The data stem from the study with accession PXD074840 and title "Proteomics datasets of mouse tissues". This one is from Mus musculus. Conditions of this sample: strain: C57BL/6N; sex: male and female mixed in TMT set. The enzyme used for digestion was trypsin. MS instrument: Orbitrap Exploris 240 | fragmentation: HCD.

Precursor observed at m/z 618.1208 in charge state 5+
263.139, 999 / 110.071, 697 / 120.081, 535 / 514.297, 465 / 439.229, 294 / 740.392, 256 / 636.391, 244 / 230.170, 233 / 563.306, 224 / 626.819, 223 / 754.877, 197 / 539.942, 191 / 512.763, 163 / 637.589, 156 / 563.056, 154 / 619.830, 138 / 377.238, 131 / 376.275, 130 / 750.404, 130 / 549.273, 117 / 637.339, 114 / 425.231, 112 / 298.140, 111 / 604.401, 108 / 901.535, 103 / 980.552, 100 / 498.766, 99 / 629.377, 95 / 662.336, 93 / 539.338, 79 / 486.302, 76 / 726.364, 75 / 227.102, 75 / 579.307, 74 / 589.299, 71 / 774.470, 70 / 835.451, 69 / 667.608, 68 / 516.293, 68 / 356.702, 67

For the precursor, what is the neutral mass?
Applying (m/z − 1.00728) × 5 yields 3085.568 Da.

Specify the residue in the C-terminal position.
F (phenylalanine).

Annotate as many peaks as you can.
[(263.139, "y2"), (377.238, "b1"), (514.297, "b2"), (740.392, "b4"), (439.229, "b5^2+"), (512.763, "b6^2+"), (626.819, "b8^2+"), (662.336, "b9^2+"), (726.364, "b10^2+"), (754.877, "b11^2+"), (549.273, "b12^3+"), (750.404, "b15^3+"), (486.302, "a2"), (227.102, "int. PE"), (298.140, "int. PEA"), (604.401, "int. FVK(tmt)"), (110.071, "immonium H"), (120.081, "immonium F"), (230.170, "intact tag")]

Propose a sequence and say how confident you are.
(tmt)-FHPEHFLDAQGHFVK(tmt)PEAFMPF
Estimated confidence: very strong, 99%

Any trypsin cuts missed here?
None were missed.

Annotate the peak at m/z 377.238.
mz=377.238; ion=b1; description=the first residue (F), charge 1+

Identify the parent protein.
Cytochrome P450 2D11 (Cyp2d11, P24457), residues 418 to 439; number of other genes with the same peptide: 3.

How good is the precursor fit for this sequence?
Against the calculated m/z of 618.1208, the error is -0.1 ppm.